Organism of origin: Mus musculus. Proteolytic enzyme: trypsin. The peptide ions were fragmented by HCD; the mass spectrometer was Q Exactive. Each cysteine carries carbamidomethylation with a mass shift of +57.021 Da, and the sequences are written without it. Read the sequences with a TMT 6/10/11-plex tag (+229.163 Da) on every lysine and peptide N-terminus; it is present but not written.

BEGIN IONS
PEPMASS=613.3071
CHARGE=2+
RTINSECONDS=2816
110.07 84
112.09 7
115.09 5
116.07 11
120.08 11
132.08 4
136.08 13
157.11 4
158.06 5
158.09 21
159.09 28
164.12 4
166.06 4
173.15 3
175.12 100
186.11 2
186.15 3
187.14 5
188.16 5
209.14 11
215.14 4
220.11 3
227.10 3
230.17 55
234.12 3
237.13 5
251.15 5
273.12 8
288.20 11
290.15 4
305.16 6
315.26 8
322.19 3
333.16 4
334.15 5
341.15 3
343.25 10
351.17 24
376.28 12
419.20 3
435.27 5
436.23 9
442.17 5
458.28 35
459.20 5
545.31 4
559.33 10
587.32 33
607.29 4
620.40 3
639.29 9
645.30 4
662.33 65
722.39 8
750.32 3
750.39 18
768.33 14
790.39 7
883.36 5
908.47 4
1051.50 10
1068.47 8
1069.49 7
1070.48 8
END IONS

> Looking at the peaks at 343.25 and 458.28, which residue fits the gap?
A gap of 115.03 fits aspartate (D), residue mass 115.03.

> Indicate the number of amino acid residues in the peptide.
7 residues.

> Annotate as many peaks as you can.
175.12 is y1 +R, 290.15 is y2 +D, 639.29 is y4 +YW, 768.33 is y5 +E, 883.36 is y6 +D, 343.25 is b1 +L, 458.28 is b2 +D, 587.32 is b3 +E, 750.39 is b4 +Y, 1051.50 is b6 +WD, 157.11 is y1-H2O, 158.09 is y1-NH3, 273.12 is y2-NH3, 459.20 is y3-NH3, 750.32 is y5-H2O, 315.26 is a1, 559.33 is a3, 722.39 is a4, 112.09 is immonium R-NH3, 136.08 is immonium Y, 159.09 is immonium W, 230.17 is tag ion

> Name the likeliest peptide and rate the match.
LDEYWDR - 99%